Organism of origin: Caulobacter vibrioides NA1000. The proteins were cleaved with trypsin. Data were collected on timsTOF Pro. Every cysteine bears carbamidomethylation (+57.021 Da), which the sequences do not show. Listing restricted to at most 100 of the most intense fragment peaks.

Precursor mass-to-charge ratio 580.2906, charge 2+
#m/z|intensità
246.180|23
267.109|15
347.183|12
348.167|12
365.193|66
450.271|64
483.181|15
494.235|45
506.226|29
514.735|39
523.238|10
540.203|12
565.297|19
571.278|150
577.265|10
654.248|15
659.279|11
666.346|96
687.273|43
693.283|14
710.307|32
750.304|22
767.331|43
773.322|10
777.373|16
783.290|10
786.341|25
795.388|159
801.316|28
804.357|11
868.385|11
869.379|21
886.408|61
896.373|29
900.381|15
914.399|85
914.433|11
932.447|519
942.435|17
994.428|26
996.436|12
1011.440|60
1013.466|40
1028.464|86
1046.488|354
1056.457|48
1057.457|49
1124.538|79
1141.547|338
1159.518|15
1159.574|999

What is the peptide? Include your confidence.
INHETDGFVK
Estimated probability: 99%
Alternatives: none found

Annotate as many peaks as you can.
246.180: y(2) | 267.109: int HE | 347.183: b(3)-H2O | 348.167: b(3)-NH3 | 365.193: b(3) | 450.271: y(4) | 483.181: int HETD | 494.235: b(4) | 565.297: y(5) | 666.346: y(6) | 693.283: b(6)-NH3 | 710.307: b(6) | 750.304: b(7)-NH3 | 767.331: b(7) | 777.373: y(7)-H2O | 795.388: y(7) | 886.408: a(8) | 914.399: b(8) | 914.433: y(8)-H2O | 932.447: y(8) | 996.436: b(9)-NH3 | 1013.466: b(9) | 1046.488: y(9) | 1159.574: prec

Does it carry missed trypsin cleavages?
None.

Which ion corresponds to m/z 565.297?
The signal at m/z 565.297 corresponds to y(5), namely the last 5 residues (DGFVK), charge 1+.